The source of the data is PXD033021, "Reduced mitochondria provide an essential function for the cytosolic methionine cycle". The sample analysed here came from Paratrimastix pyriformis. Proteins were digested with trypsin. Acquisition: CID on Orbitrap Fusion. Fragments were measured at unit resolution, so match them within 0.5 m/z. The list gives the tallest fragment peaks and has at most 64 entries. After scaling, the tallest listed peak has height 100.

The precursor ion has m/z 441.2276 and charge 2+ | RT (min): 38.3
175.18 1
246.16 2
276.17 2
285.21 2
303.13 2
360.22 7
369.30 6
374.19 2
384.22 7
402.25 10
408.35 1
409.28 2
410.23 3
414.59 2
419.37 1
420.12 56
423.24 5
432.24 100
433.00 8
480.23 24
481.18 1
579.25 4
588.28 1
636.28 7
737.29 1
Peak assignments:
175.18: y1+
246.16: b3+
276.17: y2+
285.21: b4-H2O+
303.13: b4+
360.22: y7-H2O++
369.30: y7++
374.19: a5+
384.22: b5-H2O+
402.25: b5+
423.24: y3+
432.24: parent-H2O++
480.23: y4+
481.18: y4+ isotope
579.25: y5+
588.28: b7-H2O+
636.28: y6+
Best match: SGTGVGFTR
Confidence in the match: 99%
Also possible: none
PTMs: none | Chemical formula: C37H60N12O13 | Calculated monoisotopic mass: 880.4403 Da | Share of listed intensity explained: 71% | Cleavages seen: 7 of 8 | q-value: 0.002 | Precursor neutral mass: 880.441 Da